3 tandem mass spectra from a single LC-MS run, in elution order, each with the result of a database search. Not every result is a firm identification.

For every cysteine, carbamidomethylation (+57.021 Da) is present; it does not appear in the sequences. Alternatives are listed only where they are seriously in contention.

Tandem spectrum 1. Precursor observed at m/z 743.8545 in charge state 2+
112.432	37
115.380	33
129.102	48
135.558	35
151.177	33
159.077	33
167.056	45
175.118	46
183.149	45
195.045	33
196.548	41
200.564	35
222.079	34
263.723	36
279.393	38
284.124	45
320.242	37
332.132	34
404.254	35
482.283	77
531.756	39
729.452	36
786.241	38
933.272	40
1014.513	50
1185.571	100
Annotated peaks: nothing assigned
Peptide call: no peptide assigned
Measured neutral mass: 1485.694 Da

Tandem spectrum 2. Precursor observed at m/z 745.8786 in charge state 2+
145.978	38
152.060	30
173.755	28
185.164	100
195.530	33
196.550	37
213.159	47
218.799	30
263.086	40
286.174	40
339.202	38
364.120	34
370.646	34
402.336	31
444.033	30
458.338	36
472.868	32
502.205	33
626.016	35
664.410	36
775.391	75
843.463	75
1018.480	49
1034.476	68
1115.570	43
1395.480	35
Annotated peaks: 263.09 b2, 843.46 y8, 1115.57 y12
Peptide call: MMLSGGAPLSAATQR
P(correct): 0.60
Lower-ranked matches: anything else, 0.40
Measured neutral mass: 1489.743 Da

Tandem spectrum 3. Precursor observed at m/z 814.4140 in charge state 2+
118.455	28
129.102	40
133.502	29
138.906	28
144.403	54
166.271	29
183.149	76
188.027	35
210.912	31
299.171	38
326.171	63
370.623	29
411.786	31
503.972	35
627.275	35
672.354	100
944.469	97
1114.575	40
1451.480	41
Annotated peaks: 129.10 y1-H2O, 326.17 int PID, 672.35 y6, 944.47 y9, 1114.58 y11
Peptide call: TSPIDGLSGQPADIEK
P(correct): 0.60
Lower-ranked matches: anything else, 0.40
Measured neutral mass: 1626.813 Da

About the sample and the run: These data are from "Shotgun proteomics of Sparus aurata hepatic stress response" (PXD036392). Sample organism: Sparus aurata. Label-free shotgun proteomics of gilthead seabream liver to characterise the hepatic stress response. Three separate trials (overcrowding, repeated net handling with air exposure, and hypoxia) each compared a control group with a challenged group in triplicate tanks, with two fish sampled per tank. Enzyme: trypsin. MS used: Q Exactive.